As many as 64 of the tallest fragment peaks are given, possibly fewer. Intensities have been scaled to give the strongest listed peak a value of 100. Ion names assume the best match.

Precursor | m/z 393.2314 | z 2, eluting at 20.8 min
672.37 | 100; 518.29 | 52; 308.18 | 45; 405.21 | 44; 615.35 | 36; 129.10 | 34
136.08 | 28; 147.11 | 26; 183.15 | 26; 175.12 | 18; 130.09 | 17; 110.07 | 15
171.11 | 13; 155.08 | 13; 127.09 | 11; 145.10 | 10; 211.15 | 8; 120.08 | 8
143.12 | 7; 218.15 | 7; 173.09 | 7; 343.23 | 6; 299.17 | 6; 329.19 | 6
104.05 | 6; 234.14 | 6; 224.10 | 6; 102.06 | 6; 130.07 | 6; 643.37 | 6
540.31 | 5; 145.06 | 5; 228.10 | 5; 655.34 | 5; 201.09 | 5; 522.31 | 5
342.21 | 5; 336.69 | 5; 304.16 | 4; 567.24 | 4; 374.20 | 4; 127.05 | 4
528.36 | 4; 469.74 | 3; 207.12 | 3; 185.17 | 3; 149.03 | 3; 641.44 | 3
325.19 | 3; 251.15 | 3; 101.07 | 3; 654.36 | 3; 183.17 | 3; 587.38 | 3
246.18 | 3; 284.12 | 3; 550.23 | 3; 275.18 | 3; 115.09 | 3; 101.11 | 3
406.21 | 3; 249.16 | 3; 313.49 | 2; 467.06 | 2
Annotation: {"y1 +R": 175.12, "y2 +E": 304.16, "y3 +T": 405.21, "y4 +L": 518.29, "y5 +P": 615.35, "y5++": 308.18, "y6 +G": 672.37, "y6++": 336.69, "b2 +IG": 171.11, "y5-H2O++": 299.17, "y6-H2O": 654.36, "y6-NH3": 655.34, "a2": 143.12, "internal GP-CO": 127.09, "internal GP": 155.08, "internal PL-CO": 183.15, "internal PL": 211.15, "immonium E": 102.06}
Best hit: IGPLTER (0.99)
Modifications: none; Chemical formula: C34H60N10O11; Intensity explained: 58%; Bonds covered: 6 of 6; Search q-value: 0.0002; Precursor neutral mass: 784.448 Da; Order taken from the database: none

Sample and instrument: Sampled organism(s): Saccharomyces cerevisiae. The sample: material: mitochondria; genotype: fmp40 deletion; method: Orbitrap Exploris 480, DDA positive mode. For digestion, trypsin was used. For these spectra the fragmentation method was HCD.